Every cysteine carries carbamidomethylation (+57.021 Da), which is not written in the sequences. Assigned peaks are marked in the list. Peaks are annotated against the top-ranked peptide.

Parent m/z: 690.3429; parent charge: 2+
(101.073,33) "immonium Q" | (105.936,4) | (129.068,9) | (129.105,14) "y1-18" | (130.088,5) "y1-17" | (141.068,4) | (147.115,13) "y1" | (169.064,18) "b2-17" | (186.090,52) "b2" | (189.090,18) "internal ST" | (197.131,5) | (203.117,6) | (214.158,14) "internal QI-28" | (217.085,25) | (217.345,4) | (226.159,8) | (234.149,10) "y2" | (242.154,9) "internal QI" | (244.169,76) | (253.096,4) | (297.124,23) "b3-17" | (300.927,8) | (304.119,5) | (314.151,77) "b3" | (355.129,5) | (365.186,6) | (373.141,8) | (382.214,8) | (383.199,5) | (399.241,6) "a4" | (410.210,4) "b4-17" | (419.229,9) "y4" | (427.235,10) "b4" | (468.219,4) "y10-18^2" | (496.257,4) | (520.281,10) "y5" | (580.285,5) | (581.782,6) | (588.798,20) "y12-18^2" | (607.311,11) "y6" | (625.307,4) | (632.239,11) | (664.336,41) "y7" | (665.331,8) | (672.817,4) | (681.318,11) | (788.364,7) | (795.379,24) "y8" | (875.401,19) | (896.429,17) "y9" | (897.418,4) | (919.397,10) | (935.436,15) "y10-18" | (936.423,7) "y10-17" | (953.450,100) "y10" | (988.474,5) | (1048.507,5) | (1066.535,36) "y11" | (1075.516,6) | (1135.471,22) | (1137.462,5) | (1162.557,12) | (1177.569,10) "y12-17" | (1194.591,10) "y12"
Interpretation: GQQIGTMGSTGQSK [0.99]
Mods: none; Molecular formula: C54H94N18O22S; Theoretical neutral mass: 1378.6511 Da; Error: +14.6 ppm; Cleavages seen: 11 of 13; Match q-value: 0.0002; Species: Brochothrix thermosphacta; Measured neutral mass: 1378.671 Da; Stretches of unproven order: G1-Q2, G11-Q12

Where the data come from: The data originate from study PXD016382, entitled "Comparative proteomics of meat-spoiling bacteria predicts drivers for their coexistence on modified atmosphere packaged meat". Conditions of this sample: material: bacterial cells; medium: meat simulation medium; time: exponential growth phase. The protein sample was treated with trypsin for digestion. The measurements used Q Exactive HF-X as the mass spectrometer and HCD for fragmentation.